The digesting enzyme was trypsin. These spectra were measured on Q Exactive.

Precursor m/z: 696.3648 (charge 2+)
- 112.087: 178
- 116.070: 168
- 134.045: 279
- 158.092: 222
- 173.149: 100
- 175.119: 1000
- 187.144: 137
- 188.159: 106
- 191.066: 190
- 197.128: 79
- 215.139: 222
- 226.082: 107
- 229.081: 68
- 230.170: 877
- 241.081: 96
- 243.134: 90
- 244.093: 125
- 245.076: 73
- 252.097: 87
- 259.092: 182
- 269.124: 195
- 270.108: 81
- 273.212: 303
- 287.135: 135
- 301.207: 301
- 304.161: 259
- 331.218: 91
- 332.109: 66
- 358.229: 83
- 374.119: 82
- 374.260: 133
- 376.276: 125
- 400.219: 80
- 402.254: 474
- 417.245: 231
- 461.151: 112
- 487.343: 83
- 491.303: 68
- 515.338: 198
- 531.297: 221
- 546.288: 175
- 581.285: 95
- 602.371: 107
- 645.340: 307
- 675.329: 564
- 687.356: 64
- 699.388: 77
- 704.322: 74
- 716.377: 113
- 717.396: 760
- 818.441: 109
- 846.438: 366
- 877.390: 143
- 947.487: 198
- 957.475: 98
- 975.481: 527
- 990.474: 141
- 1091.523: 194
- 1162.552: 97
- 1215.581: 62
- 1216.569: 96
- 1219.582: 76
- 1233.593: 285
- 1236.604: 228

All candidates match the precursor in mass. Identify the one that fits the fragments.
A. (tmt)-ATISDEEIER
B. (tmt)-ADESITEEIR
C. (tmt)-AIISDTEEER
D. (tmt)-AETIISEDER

Candidate A: (tmt)-ATISDEEIER.

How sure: 0.99
Annotated peaks: {"112.087": "imm. R-NH3", "158.092": "y1-NH3", "175.119": "y1", "187.144": "internal TI-CO", "197.128": "internal TI-H2O", "215.139": "internal TI", "230.170": "tag ion", "241.081": "internal EE-H2O", "243.134": "internal EI", "245.076": "internal DE", "259.092": "internal EE", "273.212": "a1", "287.135": "y2-NH3", "301.207": "b1", "304.161": "y2", "332.109": "internal SDE", "374.119": "internal DEE", "374.260": "a2", "400.219": "y3-NH3", "402.254": "b2", "417.245": "y3", "461.151": "internal SDEE", "487.343": "a3", "515.338": "b3", "546.288": "y4", "602.371": "b4", "675.329": "y5", "687.356": "precursor-H2O++", "699.388": "b5-H2O", "717.396": "b5", "818.441": "a6", "846.438": "b6", "877.390": "y7", "947.487": "a7", "957.475": "b7-H2O", "975.481": "b7", "990.474": "y8", "1091.523": "y9"}